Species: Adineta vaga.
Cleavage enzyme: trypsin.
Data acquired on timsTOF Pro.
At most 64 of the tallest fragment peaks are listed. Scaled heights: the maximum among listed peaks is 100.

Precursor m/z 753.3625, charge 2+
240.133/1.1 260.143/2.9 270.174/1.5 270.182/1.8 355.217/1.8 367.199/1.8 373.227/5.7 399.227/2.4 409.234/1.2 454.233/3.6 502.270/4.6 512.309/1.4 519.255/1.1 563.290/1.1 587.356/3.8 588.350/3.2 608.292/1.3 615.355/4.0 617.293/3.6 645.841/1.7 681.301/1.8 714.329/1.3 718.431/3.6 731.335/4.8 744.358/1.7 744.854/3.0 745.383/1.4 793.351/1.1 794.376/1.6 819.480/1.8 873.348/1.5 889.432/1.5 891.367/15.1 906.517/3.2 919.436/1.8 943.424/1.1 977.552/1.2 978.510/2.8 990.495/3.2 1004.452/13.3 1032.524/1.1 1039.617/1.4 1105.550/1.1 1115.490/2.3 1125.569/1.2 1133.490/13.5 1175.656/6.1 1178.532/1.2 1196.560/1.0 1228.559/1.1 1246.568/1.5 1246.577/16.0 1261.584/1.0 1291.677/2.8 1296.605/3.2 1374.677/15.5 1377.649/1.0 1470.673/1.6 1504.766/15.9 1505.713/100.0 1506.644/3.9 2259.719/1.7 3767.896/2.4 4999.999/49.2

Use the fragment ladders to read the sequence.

Precursor m/z 753.3625 at 2+ works out to 1504.710 Da neutral mass.

y series (read from the C-terminus; start 19.018, water plus a proton):
y? 367.199: +348.181 = residues left unassigned
y? 454.233: +87.034 = S
y? 617.293: +163.060 = Y
y? 731.335: +114.042 = N
y? 891.367: +160.032 = C(+57.02)
y? 1004.452: +113.085 = L/I
y? 1133.490: +129.038 = E
y? 1246.577: +113.087 = L/I
y? 1374.677: +128.100 = K
From: last y ion; to: whole peptide (MH+); difference: 131.04 = M

b ions in order from the N-terminus, measured from a proton (1.007):
b2 260.143: +259.136 = tentatively K + M, order unknown
b3 373.227: +113.084 = L/I
b4 502.270: +129.043 = E
b5 615.355: +113.085 = L/I
b7 889.432: +274.077 = tentatively C(+57.02) + N, order unknown
b? 1196.560: +307.128 = residues left unassigned
Final b -> MH+ less water: 291.15 = tentatively K + Y, order unknown

b 1196.560 plus y 367.199 differs from the neutral mass plus two protons by 57.03 = G

The steps fix MKLELC[Carbamidomethyl]NYSG<291.15>, where a mass stands for residues that they leave open. Mass does not tell L from I, so L stands for either.

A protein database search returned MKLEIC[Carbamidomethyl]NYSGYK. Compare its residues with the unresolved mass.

291.15: YK, 291.158 by calculation
The peptide's calculated mass is 1504.705 Da.

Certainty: firm
Interpreted peaks:
* 260.143 = b2
* 355.217 = b3-H2O
* 367.199 = y3
* 373.227 = b3
* 454.233 = y4
* 502.270 = b4
* 587.356 = a5
* 615.355 = b5
* 617.293 = y5
* 731.335 = y6
* 744.358 = precursor-H2O^2
* 744.854 = precursor-NH3^2
* 873.348 = y7-H2O
* 889.432 = b7
* 891.367 = y7
* 1004.452 = y8
* 1115.490 = y9-H2O
* 1133.490 = y9
* 1178.532 = b10-H2O
* 1196.560 = b10
* 1228.559 = y10-H2O
* 1246.577 = y10
* 1374.677 = y11
* 1505.713 = precursor